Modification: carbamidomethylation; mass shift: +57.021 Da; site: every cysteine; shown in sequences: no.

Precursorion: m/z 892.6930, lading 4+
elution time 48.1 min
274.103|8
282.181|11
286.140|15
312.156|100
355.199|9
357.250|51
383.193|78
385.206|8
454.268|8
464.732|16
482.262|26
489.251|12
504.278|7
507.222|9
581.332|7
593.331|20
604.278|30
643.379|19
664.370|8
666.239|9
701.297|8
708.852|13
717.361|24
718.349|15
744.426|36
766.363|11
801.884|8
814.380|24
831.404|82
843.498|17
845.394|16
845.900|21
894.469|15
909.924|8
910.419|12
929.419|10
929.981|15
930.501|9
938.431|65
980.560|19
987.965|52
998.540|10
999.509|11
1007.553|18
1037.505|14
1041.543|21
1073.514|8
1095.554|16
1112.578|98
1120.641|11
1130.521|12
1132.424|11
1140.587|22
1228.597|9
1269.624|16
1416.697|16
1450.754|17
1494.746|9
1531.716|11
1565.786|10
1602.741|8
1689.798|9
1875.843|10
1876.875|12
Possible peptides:
* NPPFFDIPLAPVDAVVGESADFECHVTGTQPIK - 0.99
Molecular formula: C162H243N39O50S
Precursor mass error: +1.0 ppm
Cleavages seen: 19 of 32
Neutral mass: 3566.743 Da
Order taken from the database: N1-I7, P8-L9, P11-V12, D13-A14, G28-Q30, P31-K33
Annotated peaks:
ion	m/z
y3	357.250
y6	643.379
y7	744.426
y8	843.498
y9	980.560
y10	1140.587
y11	1269.624
y12	1416.697
y12^2	708.852
y13	1531.716
y13^2	766.363
y14	1602.741
y14^2	801.884
y15	1689.798
y15^2	845.394
y16^2	909.924
y17	1875.843
y17^2	938.431
y18^2	987.965
y19^2	1037.505
y21^2	1130.521
y23^2	1228.597
b7	831.404
b9	1041.543
b10	1112.578
b14	1494.746
y9-17^2	482.262
y17-18^2	929.419
b6-17	701.297
b7-17	814.380
b10-17	1095.554
int. GES	274.103
int. PLA	282.181
int. VDA	286.140
int. PVD	312.156
int. APVD	383.193
int. VDAV	385.206
int. PPFF	489.251
int. PFFD	507.222
int. PVDAVV	581.332
int. PLAPVD	593.331
int. PPFFD	604.278
int. PPFFDI	717.361
y15^2 iso1	845.900
y16^2 iso1	910.419

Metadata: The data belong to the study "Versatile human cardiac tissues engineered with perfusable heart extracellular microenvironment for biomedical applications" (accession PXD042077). The sample under study is from Sus scrofa domesticus. Conditions of this sample: material: decellularized heart extracellular matrix hydrogel. Digestion protease: trypsin. These are HCD spectra acquired on Q Exactive HF.